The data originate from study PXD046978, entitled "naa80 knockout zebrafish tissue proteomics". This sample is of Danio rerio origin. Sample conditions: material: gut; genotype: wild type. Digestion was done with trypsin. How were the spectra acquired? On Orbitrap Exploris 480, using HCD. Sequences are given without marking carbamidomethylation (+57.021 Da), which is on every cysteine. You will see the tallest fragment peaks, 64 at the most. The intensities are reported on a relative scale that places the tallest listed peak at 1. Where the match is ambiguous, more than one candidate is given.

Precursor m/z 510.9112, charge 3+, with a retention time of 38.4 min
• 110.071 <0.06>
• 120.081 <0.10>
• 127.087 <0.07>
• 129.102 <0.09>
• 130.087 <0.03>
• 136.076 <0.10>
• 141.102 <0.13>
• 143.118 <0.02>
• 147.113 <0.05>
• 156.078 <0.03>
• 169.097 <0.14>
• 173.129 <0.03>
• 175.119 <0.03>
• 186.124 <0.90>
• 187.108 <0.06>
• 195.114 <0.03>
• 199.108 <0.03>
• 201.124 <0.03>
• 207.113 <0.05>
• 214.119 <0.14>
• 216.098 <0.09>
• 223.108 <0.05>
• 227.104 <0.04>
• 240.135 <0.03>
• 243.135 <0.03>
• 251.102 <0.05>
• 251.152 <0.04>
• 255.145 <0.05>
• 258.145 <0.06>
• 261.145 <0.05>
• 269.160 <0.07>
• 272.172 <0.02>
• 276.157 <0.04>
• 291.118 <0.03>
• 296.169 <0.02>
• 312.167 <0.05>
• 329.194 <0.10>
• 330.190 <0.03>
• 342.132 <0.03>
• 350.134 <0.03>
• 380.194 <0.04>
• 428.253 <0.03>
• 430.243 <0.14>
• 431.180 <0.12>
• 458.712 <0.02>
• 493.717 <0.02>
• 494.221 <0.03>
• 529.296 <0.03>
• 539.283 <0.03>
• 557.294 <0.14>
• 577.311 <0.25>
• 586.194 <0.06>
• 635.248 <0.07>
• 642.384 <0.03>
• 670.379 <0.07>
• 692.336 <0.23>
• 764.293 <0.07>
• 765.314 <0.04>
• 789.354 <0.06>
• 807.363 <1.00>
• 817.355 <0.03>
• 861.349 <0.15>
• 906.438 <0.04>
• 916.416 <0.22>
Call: KEGLELPEDEDEK - 90%
Modifications: none
Precursor mass error: +1.4 ppm
Intensity explained: 18%
Protein's organism: Danio rerio
Observed mass: 1529.712 Da
Residues whose order the peaks leave open: K1-E2, G3-L4, D9-D11
Annotation: 129.102 [y1-H2O], 130.087 [y1-NH3], 147.113 [y1], 240.135 [b2-H2O], 258.145 [b2], 276.157 [y2], 428.253 [b4], 431.180 [y7++], 529.296 [a5], 539.283 [b5-H2O], 557.294 [b5], 635.248 [y5], 642.384 [a6], 670.379 [b6], 764.293 [y6], 861.349 [y7]